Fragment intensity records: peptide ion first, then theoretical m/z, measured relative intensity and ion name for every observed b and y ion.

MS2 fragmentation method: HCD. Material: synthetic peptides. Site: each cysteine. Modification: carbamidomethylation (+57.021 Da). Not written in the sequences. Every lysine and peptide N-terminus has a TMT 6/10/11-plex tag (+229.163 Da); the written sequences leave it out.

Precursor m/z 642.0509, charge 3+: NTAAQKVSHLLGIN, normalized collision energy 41
133.061(10) (y1),
246.145(3) (y2),
344.213(4) (b1),
416.250(1) (y4),
445.261(10) (b2),
516.298(13) (b3),
529.334(2) (y5),
536.829(46) (b6(2+)),
586.364(47) (b7(2+)),
587.335(11) (b4),
629.880(100) (b8(2+)),
698.409(37) (b9(2+)),
715.394(2) (b5),
754.951(5) (b10(2+)),
840.004(2) (b12(2+))

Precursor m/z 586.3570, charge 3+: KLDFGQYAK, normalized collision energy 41
294.218(15) (b1(2+)),
350.760(8) (b2(2+)),
376.276(28) (y1),
408.273(100) (b3(2+)),
447.313(23) (y2),
481.807(3) (b4(2+)),
510.318(3) (b5(2+)),
574.347(7) (b6(2+)),
587.428(9) (b1),
610.376(15) (y3),
655.879(1) (b7(2+)),
700.512(2) (b2),
738.435(2) (y4),
795.456(7) (y5),
815.539(8) (b3),
942.525(17) (y6),
962.608(1) (b4),
1057.552(3) (y7),
1147.688(1) (b6),
1170.636(1) (y8)

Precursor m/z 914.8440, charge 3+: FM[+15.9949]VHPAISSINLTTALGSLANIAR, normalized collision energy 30
175.119(11) (y1),
246.156(8) (y2),
359.240(3) (y3),
380.704(11) (b4(2+)),
429.231(5) (b5(2+)),
464.749(45) (b6(2+)),
521.291(39) (b7(2+)),
524.274(5) (b2),
544.320(13) (y5),
564.807(18) (b8(2+)),
608.323(26) (b9(2+)),
623.342(11) (b3),
650.883(8) (y13(2+)),
657.404(11) (y6),
664.865(13) (b10(2+)),
707.904(8) (y14(2+)),
721.887(87) (b11(2+)),
744.436(18) (y7),
760.401(42) (b4),
764.446(8) (y15(2+)),
778.429(68) (b12(2+)),
801.458(100) (y8),
828.953(16) (b13(2+)),
857.454(5) (b5),
879.477(13) (b14(2+)),
928.491(8) (b6),
971.537(13) (b16(2+)),
985.579(42) (y10),
1000.048(8) (b17(2+)),
1041.575(11) (b7),
1086.627(63) (y11),
1135.624(5) (b20(2+)),
1187.674(84) (y12),
1215.639(5) (b9),
1300.758(18) (y13),
1414.801(45) (y14),
1527.885(11) (y15),
1614.917(8) (y16),
1701.949(11) (y17),
1815.033(8) (y18)

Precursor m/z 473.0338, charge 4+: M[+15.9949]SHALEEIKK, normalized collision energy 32
301.152(56) (b3(2+)),
336.670(34) (b4(2+)),
367.270(12) (y2(2+)),
376.276(8) (y1),
377.206(3) (b1),
393.212(7) (b5(2+)),
423.812(17) (y3(2+)),
430.280(1) (y7(3+)),
457.734(5) (b6(2+)),
464.238(21) (b2),
475.966(2) (y8(3+)),
488.334(41) (y4(2+)),
504.977(2) (y9(3+)),
505.286(2) (b9(3+)),
522.255(8) (b7(2+)),
552.855(100) (y5(2+)),
601.297(9) (b3),
609.397(94) (y6(2+)),
644.916(49) (y7(2+)),
672.334(4) (b4)

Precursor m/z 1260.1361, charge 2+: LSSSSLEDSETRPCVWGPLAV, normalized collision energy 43
189.123(7) (y2),
343.254(100) (b1),
399.260(7) (y4),
430.286(56) (b2),
517.318(41) (b3),
604.350(34) (b4),
691.382(57) (b5),
804.466(27) (b6),
933.509(25) (b7),
1048.536(48) (b8),
1061.010(10) (b17(2+)),
1135.568(7) (b9),
1154.614(7) (y10),
1255.662(38) (y11),
1264.611(8) (b10),
1471.736(38) (y13)